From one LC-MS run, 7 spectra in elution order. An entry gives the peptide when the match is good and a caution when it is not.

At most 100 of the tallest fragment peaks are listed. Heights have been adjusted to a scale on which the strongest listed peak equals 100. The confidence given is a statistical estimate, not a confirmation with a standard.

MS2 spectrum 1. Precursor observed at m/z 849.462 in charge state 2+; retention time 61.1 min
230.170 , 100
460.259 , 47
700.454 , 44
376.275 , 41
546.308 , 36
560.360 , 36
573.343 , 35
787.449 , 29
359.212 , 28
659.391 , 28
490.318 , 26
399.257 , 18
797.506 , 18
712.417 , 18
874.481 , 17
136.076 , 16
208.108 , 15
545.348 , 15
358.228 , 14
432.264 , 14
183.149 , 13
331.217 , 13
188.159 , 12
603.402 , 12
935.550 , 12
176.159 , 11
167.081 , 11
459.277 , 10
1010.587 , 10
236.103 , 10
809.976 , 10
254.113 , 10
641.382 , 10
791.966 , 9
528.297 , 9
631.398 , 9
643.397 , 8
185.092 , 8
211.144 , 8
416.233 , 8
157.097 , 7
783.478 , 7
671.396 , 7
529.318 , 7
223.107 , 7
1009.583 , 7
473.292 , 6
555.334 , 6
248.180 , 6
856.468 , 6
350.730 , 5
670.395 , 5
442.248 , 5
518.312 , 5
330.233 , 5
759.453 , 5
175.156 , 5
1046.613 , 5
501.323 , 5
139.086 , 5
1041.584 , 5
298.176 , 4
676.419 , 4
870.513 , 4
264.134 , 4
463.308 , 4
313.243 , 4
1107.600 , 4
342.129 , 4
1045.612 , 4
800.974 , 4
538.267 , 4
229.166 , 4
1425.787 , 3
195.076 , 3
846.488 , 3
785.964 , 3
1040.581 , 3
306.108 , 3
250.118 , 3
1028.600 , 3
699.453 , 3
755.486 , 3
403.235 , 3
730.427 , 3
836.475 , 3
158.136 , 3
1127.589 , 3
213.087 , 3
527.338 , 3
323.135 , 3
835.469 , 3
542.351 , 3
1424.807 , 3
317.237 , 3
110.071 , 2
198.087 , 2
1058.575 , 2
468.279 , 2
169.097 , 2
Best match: [+229.1629]-ETLPISST[+79.9663]PSK[+229.1629]
Conf.: 0.80
Next best: [+229.1629]-ETLPISS[+79.9663]TPSK[+229.1629] (0.15)
Ions assigned for the first candidate:
- cleaved tag, 230.170
- b2, 460.259
- y1, 376.275
- y3, 560.360
- b3, 573.343
- b1, 359.212
- a3, 545.348
- a2, 432.264
- a1, 331.217
- y4-98, 643.397
- b5, 783.478
- b3-18, 555.334
- b4, 670.395
- b2-18, 442.248
- internal PIS, 298.176
- b6, 870.513
- y2, 463.308
- b8-98, 1040.581
- a5, 755.486
- y5-98, 730.427
- y3-18, 542.351

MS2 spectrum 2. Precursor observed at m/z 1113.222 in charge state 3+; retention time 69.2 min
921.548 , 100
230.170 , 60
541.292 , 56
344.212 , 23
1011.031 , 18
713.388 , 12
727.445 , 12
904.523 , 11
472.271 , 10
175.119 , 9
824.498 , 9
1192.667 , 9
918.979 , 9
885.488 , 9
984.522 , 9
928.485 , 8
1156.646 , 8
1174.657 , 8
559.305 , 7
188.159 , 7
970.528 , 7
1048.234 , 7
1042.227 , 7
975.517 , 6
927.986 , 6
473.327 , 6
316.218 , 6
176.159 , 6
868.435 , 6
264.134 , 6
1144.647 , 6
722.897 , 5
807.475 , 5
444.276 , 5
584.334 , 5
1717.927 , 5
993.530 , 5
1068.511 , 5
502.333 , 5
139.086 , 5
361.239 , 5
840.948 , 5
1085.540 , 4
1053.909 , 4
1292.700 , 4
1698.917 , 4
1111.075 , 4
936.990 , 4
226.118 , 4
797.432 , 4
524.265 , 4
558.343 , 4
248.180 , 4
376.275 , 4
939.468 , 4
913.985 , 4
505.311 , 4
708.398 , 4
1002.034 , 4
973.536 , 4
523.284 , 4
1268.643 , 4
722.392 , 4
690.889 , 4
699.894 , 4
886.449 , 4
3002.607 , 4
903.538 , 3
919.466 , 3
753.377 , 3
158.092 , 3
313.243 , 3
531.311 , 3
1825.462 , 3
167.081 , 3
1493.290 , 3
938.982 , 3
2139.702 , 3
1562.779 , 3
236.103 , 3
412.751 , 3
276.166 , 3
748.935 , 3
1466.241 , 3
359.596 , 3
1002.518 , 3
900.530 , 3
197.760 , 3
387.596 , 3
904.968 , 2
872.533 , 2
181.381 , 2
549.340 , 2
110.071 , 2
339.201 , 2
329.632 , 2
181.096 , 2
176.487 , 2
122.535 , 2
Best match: [+229.1629]-NQS[+79.9663]PTEAEK[+229.1629]PASSSLPSS[+79.9663]PPPQLLTR
Conf.: 0.50
Next best: [+229.1629]-NQSPT[+79.9663]EAEK[+229.1629]PASSSLPSS[+79.9663]PPPQLLTR (0.35); [+229.1629]-NQS[+79.9663]PTEAEK[+229.1629]PASSSLPS[+79.9663]SPPPQLLTR (0.05)
Ions assigned for the first candidate:
- y8, 921.548
- cleaved tag, 230.170
- b3-98, 541.292
- b1, 344.212
- b9-98(2+), 713.388
- y6, 727.445
- y8-17, 904.523
- b2, 472.271
- y1, 175.119
- y7, 824.498
- internal PTEAEK[+229.1629], 885.488
- b15-98(2+), 984.522
- b14-98(2+) isotope, 928.485
- y11-98, 1174.657
- b14-98(2+), 927.986
- a1, 316.218
- b6-98, 868.435
- y7-17, 807.475
- a2, 444.276
- b8-98, 1068.511
- y4, 502.333
- b12-98(2+), 840.948
- internal PQ, 226.118
- b11-98(2+), 797.432
- internal AEK[+229.1629], 558.343
- b7-98, 939.468
- y8-18, 903.538
- b9-18(2+), 753.377
- y1-17, 158.092
- y7(2+), 412.751
- y2, 276.166
- internal PPQLL, 549.340
- internal PQL, 339.201

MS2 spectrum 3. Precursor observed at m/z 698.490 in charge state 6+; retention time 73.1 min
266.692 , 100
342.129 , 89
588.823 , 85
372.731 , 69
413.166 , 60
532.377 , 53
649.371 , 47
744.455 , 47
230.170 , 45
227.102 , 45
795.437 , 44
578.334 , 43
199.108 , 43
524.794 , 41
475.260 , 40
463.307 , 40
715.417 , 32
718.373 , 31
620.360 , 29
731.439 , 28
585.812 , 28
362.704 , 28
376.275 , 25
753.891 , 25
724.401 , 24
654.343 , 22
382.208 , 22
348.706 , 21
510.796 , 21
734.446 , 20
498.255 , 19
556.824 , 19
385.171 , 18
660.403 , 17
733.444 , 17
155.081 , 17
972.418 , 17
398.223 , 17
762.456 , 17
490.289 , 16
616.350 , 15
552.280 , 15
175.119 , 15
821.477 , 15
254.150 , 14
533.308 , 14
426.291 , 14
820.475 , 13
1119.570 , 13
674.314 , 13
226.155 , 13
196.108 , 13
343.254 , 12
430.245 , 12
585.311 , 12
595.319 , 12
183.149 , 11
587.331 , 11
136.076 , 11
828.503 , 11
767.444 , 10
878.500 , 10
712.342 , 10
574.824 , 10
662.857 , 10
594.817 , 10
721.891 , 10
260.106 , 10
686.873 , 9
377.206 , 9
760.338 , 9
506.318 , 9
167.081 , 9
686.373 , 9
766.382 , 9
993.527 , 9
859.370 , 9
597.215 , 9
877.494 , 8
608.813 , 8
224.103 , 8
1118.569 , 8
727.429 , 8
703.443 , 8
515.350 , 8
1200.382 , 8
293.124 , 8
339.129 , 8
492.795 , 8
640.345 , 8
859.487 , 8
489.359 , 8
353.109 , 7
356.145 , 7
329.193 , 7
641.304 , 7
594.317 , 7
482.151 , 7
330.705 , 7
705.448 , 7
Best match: [+229.1629]-M[+15.9949]LPHAPGVQMQAIPEDAIPEES[+79.9663]GDEDEDDPDK[+229.1629]R
Conf.: 0.99
Ions assigned:
- y2(2+), 266.692
- internal PED, 342.129
- b9(2+), 588.823
- y4(2+), 372.731
- internal PEDA, 413.166
- y2, 532.377
- y4, 744.455
- cleaved tag, 230.170
- b5, 795.437
- b8(2+), 524.794
- b7(2+), 475.260
- b11(2+), 718.373
- b5-64, 731.439
- b4(2+), 362.704
- b12(2+), 753.891
- b4, 724.401
- b10(2+), 654.343
- internal PGVQ, 382.208
- b4-64, 660.403
- y15-98(2+), 972.418
- b5(2+), 398.223
- b2, 490.289
- y7(2+), 552.280
- y1, 175.119
- internal PGV, 254.150
- b2-64, 426.291
- y9(2+), 674.314
- y5(2+), 430.245
- a5, 767.444
- b1, 377.206
- y11(2+), 760.338
- y13-98(2+), 859.370
- y4-17, 727.429
- y2-17, 515.350
- y5, 859.487
- internal PEE, 356.145
- internal PGVQMQ, 641.304

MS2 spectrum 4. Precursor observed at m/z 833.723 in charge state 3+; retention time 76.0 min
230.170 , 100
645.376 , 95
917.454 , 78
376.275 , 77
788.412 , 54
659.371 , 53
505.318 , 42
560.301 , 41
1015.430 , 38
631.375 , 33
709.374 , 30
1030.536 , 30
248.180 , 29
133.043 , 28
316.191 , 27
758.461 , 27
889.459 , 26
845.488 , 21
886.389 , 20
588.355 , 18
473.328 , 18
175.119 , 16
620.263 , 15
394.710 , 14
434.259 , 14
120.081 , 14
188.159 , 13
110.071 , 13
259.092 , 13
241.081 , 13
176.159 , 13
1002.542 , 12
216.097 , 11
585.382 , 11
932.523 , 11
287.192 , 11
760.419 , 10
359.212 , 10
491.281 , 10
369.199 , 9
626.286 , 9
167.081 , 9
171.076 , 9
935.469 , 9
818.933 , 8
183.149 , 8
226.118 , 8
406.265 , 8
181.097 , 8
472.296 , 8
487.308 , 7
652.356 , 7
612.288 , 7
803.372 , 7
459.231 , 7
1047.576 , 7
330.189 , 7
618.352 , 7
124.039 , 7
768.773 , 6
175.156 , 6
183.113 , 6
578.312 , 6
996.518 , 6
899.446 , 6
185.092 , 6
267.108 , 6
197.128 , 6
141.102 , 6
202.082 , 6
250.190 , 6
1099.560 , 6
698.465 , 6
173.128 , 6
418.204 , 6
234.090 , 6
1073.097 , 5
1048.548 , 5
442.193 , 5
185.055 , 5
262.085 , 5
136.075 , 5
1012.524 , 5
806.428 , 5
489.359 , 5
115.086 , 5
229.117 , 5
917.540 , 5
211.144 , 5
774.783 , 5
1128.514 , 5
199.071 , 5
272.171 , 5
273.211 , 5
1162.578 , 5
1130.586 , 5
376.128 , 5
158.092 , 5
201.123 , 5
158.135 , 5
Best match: [+229.1629]-GFGS[+79.9663]VEELC[+57.0215]TNSSLGM[+15.9949]EK[+229.1629]
Conf.: 0.99
Ions assigned:
- cleaved tag, 230.170
- y4-64, 645.376
- b7-98, 917.454
- y1, 376.275
- b6-98, 788.412
- b5-98, 659.371
- y2, 505.318
- b4-98, 560.301
- b7, 1015.430
- y4, 709.374
- b8-98, 1030.536
- immonium C(cam), 133.043
- y5-64, 758.461
- y6-64, 845.488
- b6, 886.389
- y3-64, 588.355
- b2, 434.259
- immonium F, 120.081
- y7-64, 932.523
- b1, 287.192
- b3, 491.281
- a2, 406.265
- y2-18, 487.308
- y3, 652.356
- y7, 996.518
- b8, 1128.514
- internal C[+57.0215]TN, 376.128

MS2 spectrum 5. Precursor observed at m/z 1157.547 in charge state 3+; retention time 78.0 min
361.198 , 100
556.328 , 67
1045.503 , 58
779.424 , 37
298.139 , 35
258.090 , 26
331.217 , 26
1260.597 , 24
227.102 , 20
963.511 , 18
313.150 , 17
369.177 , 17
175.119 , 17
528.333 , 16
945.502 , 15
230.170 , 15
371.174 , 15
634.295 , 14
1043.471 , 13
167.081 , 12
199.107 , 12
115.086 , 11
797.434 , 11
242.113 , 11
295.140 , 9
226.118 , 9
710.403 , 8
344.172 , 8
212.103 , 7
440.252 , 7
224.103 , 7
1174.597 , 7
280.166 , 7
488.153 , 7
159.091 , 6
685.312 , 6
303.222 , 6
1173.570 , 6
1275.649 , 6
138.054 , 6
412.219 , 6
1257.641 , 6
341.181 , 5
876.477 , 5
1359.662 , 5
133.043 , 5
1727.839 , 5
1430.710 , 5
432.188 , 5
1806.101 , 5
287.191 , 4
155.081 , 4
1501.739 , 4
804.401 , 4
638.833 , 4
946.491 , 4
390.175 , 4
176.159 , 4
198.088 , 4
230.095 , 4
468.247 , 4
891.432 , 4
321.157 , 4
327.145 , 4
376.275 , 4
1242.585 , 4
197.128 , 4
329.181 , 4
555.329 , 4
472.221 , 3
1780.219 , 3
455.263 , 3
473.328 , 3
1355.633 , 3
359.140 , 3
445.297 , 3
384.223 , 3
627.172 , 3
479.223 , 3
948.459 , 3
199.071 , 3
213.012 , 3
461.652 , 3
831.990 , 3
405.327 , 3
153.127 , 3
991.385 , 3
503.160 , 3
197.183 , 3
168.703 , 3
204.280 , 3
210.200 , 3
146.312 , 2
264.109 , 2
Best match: [+229.1629]-TPQPGSPS[+79.9663]PNTPC[+57.0215]LPEAAVSQPGSAVASDWR
Conf.: 0.60
Next best: [+229.1629]-TPQPGS[+79.9663]PSPNTPC[+57.0215]LPEAAVSQPGSAVASDWR (0.35)
Ions assigned for the first candidate:
- y2, 361.198
- b3, 556.328
- y10, 1045.503
- b6-18, 779.424
- internal PEA, 298.139
- internal PC[+57.0215], 258.090
- b1, 331.217
- y12, 1260.597
- internal PE, 227.102
- b8-98, 963.511
- internal PNT, 313.150
- internal PEAA, 369.177
- y1, 175.119
- a3, 528.333
- cleaved tag, 230.170
- internal PC[+57.0215]L, 371.174
- y5, 634.295
- b8-18, 1043.471
- internal TP, 199.107
- b6, 797.434
- internal PGS, 242.113
- internal PNT-18, 295.140
- internal PQ, 226.118
- b5, 710.403
- y2-17, 344.172
- internal PN, 212.103
- internal PGS-18, 224.103
- b10-98, 1174.597
- immonium W, 159.091
- a1, 303.222
- y11, 1173.570
- b11-98, 1275.649
- internal VSQP, 412.219
- b7-18, 876.477
- y13, 1359.662
- immonium C(cam), 133.043
- y17, 1727.839
- y14, 1430.710
- internal PG, 155.081
- y15, 1501.739
- y7, 804.401
- internal PC[+57.0215]-28, 230.095
- internal PEAAV, 468.247
- y8, 891.432
- y12-18, 1242.585
- internal AAVS, 329.181
- internal TPC[+57.0215]L, 472.221
- b11-18, 1355.633
- internal TPC[+57.0215], 359.140
- y9, 948.459

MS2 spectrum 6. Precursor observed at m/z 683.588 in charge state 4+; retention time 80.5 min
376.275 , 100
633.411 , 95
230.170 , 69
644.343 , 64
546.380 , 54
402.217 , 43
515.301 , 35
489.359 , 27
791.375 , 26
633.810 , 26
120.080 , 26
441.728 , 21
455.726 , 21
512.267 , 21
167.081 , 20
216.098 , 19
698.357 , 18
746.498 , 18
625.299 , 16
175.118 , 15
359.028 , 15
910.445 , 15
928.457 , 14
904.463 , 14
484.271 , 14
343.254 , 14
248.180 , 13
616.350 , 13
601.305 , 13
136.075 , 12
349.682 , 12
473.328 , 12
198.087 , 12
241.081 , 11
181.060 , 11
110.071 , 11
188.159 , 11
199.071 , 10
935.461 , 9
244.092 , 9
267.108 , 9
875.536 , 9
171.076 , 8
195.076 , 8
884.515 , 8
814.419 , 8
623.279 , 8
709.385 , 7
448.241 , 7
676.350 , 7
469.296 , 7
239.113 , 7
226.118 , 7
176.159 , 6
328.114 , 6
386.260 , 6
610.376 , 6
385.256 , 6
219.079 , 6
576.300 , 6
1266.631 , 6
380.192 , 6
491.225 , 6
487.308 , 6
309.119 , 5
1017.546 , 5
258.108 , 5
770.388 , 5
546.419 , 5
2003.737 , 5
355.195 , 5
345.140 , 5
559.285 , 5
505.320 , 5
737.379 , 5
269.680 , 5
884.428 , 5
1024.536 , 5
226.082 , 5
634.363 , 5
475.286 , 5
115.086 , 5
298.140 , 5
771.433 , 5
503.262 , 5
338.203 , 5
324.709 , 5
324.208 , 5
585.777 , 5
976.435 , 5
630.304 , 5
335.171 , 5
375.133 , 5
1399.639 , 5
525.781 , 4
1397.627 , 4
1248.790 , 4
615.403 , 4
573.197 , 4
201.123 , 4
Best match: [+229.1629]-GDLETS[+79.9663]NLQDMQSQEISGLK[+229.1629]
Conf.: 0.50
Next best: [+229.1629]-GDLET[+79.9663]SNLQDMQSQEISGLK[+229.1629] (0.40); [+229.1629]-GDLETSNLQDMQS[+79.9663]QEISGLK[+229.1629] (0.05)
Ions assigned for the first candidate:
- y1, 376.275
- y4, 633.411
- cleaved tag, 230.170
- b4, 644.343
- y3, 546.380
- b2, 402.217
- b3, 515.301
- y2, 489.359
- y5, 746.498
- b7-98, 928.457
- a4, 616.350
- y6, 875.536
- b6-98, 814.419
- a3, 487.308
- internal SQE, 345.140
- internal QDM, 375.133
- y4-18, 615.403

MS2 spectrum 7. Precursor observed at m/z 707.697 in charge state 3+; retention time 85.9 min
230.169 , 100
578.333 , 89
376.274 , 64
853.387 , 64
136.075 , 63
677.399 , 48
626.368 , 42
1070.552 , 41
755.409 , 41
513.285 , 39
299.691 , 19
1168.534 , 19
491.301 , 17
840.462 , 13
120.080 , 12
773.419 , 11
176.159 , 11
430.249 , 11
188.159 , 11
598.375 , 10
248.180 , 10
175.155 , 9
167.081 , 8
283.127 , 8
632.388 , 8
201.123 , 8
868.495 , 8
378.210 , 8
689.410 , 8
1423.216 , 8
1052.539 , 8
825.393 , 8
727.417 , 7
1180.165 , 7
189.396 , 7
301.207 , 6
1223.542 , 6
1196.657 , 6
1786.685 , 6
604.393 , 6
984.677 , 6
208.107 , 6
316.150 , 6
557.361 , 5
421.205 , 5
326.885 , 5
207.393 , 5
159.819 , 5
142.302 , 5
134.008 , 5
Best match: [+229.1629]-AET[+79.9663]LELSDLYVSDK[+229.1629]
Conf.: 0.99
Ions assigned:
- cleaved tag, 230.169
- y3, 578.333
- y1, 376.274
- b5, 853.387
- immonium Y, 136.075
- y4, 677.399
- b4-98, 626.368
- b8-98, 1070.552
- b5-98, 755.409
- b3-98, 513.285
- b8, 1168.534
- y2, 491.301
- y5, 840.462
- b2, 430.249
- internal LS, 201.123
- b6-98, 868.495
- a5, 825.393
- b1, 301.207
- internal LSD, 316.150

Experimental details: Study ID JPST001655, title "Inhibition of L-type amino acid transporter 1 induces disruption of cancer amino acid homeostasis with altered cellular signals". The sample derives from Homo sapiens. Phosphoproteomics of three human biliary tract cancer cell lines treated briefly with the LAT1 inhibitor JPH203 versus untreated controls. Cells were treated for 15 or 30 minutes to find immediate phosphorylation signaling changes. Sample conditions: material: biliary tract cancer cells; strain: KKU-213; time: 30 min; extract: Fe(III)-IMAC phosphopeptide enrichment. Cleavage enzyme: trypsin. The data come from Q Exactive.